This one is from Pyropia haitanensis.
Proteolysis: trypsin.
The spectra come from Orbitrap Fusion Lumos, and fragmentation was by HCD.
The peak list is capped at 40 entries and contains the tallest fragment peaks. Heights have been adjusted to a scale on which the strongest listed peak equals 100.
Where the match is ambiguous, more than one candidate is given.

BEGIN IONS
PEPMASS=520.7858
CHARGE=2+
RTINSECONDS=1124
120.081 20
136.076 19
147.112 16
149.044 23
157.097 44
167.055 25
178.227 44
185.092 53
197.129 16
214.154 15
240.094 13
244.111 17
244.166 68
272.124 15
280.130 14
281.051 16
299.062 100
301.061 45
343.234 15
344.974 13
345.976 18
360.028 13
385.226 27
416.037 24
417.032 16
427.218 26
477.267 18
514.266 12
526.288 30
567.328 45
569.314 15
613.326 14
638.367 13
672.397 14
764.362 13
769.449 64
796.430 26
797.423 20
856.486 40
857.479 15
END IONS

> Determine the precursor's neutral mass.
The neutral mass is 1039.557 Da, from (m/z − 1.00728) × 2.

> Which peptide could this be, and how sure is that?
SPSPDTIVPK (confidence 0.99)

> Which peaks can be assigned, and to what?
147.112 (y1), 244.166 (y2), 343.234 (y3), 672.397 (y6), 769.449 (y7), 385.226 (y7²⁺), 856.486 (y8), 477.267 (y9²⁺), 185.092 (b2), 272.124 (b3), 157.097 (a2), 427.218 (internal PDTI), 526.288 (internal PDTIV)

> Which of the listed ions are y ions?
y1, y2, y3, y6, y7, y8 and y9.